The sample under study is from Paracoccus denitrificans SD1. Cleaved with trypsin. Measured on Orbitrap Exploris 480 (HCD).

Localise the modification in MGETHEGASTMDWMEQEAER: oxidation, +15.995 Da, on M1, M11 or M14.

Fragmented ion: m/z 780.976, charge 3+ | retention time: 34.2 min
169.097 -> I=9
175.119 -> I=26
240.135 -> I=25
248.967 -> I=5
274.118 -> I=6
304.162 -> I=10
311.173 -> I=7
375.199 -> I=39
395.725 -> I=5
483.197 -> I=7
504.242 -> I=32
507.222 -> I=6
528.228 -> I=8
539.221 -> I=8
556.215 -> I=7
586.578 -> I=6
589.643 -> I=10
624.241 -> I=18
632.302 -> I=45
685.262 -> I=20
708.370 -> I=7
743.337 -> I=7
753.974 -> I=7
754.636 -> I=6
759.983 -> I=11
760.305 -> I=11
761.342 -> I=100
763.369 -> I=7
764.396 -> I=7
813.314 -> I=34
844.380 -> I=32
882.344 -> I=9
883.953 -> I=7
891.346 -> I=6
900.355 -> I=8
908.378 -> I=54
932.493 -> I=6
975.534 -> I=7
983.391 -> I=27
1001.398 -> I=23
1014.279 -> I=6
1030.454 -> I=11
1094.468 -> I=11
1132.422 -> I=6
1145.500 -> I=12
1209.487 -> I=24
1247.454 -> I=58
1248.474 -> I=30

The modification resides on M14; written in full, MGETHEGASTMDWM(ox)EQEAER. Compatible with y7 at 908.378, y9 at 1209.487 and b12 at 1247.454: M14. Not compatible: M11. Evidence: b8 at 813.314, y7 at 908.378 and b12 at 1247.454. Fits M14. Does not fit M1.

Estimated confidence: secure
Annotation:
ion	m/z
y1	175.12
y2	304.16
y3	375.20
y4	504.24
a5	528.23
y8-17^2+	539.22
b5	556.22
b12^2+	624.24
y5	632.30
b6	685.26
y6-18	743.34
y6	761.34
b8	813.31
y7-64	844.38
b9-18	882.34
y7-17	891.35
b9	900.36
y7	908.38
b10-18	983.39
b10	1001.40
y8-64	1030.45
y8	1094.47
y9	1209.49
b12	1247.45